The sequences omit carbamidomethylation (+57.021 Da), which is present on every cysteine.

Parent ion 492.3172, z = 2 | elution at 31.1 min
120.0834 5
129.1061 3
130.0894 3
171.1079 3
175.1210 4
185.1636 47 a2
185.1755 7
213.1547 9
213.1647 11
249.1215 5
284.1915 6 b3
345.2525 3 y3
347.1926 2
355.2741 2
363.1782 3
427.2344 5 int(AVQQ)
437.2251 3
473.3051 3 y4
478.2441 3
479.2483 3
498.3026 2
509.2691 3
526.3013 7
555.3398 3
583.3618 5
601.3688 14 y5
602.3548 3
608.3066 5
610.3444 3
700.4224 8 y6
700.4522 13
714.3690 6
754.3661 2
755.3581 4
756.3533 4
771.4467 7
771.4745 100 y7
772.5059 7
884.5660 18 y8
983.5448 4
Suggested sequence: VLAVQQVVK 99%
Mods: none
Calculated monoisotopic mass: 982.6175 Da
Precursor error: +2.4 ppm
Matched intensity: 59%
Protein match: IZUMO3 isoform 1 (IZUMO3, A0A6D2WD77)
Stretches of unproven order: V7-K9

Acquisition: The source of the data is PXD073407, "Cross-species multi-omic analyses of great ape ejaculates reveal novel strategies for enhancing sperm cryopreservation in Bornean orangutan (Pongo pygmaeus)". The study's record names Pan troglodytes and Pongo pygmaeus. Recorded for this sample: material: sperm cells. Enzymatic digestion was performed using trypsin. Instrument = Orbitrap Fusion.